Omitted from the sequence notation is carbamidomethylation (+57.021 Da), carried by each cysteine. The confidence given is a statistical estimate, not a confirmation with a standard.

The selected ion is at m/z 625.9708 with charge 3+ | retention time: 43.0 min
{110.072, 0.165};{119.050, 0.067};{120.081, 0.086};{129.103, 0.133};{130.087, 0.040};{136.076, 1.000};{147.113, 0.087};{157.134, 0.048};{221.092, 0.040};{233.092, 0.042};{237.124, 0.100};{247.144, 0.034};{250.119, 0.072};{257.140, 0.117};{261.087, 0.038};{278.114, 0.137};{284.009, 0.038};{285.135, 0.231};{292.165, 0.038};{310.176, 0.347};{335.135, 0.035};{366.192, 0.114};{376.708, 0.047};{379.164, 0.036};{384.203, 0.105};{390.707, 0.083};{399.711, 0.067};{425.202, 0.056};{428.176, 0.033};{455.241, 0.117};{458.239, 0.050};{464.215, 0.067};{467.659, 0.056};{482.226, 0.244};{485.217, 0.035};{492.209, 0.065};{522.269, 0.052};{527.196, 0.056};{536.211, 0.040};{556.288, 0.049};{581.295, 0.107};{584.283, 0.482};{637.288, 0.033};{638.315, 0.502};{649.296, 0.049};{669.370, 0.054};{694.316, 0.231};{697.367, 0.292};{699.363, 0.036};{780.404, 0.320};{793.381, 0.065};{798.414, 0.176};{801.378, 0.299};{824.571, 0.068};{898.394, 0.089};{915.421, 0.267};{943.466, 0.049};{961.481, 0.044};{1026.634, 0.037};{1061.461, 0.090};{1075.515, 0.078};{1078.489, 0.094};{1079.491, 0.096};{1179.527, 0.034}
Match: HFVAELTYNYGVGDYK
Confidence in the match: 99%
Molecular formula: C88H122N20O26; Calculated mass: 1874.8839 Da; Precursor mass error: +3.5 ppm; Intensity explained: 84%; Backbone bonds with an ion: 14 of 15; From protein: Glyoxalase domain-containing protein 4 (GLOD4, Q9HC38); Measured neutral mass: 1874.891 Da; Residues whose order the peaks leave open: H1-F2
What each peak is:
m/z 110.072: imm H
m/z 120.081: imm F
m/z 129.103: y1-H2O
m/z 130.087: y1-NH3
m/z 136.076: imm Y
m/z 147.113: y1
m/z 221.092: internal YG
m/z 247.144: internal FV
m/z 250.119: internal YN-CO
m/z 257.140: a2
m/z 278.114: internal YN
m/z 285.135: b2
m/z 292.165: y2-H2O
m/z 310.176: y2
m/z 335.135: internal NYG
m/z 366.192: b3-H2O
m/z 379.164: internal TYN
m/z 384.203: b3
m/z 390.707: b7-H2O^2
m/z 399.711: b7^2
m/z 425.202: y3
m/z 455.241: b4
m/z 464.215: y4-H2O
m/z 482.226: y4
m/z 556.288: a5
m/z 581.295: y5
m/z 584.283: b5
m/z 638.315: y6
m/z 669.370: a6
m/z 697.367: b6
m/z 780.404: b7-H2O
m/z 798.414: b7
m/z 801.378: y7
m/z 898.394: y8-NH3
m/z 915.421: y8
m/z 943.466: b8-H2O
m/z 961.481: b8
m/z 1061.461: y9-NH3
m/z 1075.515: b9
m/z 1078.489: y9
m/z 1079.491: y9+i
m/z 1179.527: y10

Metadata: The biological source of the sample is Homo sapiens. How were the ions fragmented? By HCD.